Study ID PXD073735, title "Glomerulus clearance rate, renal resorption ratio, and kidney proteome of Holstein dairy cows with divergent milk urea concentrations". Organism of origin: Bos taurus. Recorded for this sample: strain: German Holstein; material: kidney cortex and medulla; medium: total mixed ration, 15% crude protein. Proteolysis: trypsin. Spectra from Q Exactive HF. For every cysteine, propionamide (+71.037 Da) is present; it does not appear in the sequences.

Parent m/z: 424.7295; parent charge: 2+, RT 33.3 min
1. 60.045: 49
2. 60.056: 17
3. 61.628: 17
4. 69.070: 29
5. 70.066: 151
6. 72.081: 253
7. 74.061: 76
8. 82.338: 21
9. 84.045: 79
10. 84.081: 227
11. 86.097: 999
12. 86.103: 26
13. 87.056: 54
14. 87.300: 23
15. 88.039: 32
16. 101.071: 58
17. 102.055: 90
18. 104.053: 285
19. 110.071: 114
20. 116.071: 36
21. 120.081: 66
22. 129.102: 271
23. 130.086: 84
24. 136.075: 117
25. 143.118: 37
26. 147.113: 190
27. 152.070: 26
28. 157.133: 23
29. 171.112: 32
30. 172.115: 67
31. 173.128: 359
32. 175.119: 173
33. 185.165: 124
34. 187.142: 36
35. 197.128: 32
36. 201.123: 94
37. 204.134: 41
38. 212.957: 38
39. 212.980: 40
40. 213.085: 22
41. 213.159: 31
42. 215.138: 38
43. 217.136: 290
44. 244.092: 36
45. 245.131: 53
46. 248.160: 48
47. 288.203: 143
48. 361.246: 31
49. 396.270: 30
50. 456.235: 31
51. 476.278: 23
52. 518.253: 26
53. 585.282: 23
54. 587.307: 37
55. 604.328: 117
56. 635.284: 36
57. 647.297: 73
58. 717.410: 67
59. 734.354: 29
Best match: MLQDLTK
ID confidence: 99%
Modified residues: none; Elemental formula: C36H65N9O12S; Calculated monoisotopic mass: 847.4473 Da; Mass error: -3.4 ppm; Explained intensity: 52%; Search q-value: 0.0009; From protein: Glutamine-dependent NAD(+) synthetase (NADSYN1, Q3ZBF0); Protein's organism: Bos taurus; Residues the ladder does not order: none
What each peak is: Imm-T (74.061), Imm-Q-NH3 (84.045), Imm-K-NH3 (84.081), Imm-L/I (86.097), Imm-D (88.039), Imm-Q (101.071), Imm-M (104.053), y(1)-H2O (129.102), y(1)-NH3 (130.086), y(1) (147.113), a(2) (217.136), b(2) (245.131), y(2) (248.160), y(3) (361.246), y(4) (476.278), y(5)-NH3 (587.307), y(5) (604.328), y(6) (717.410)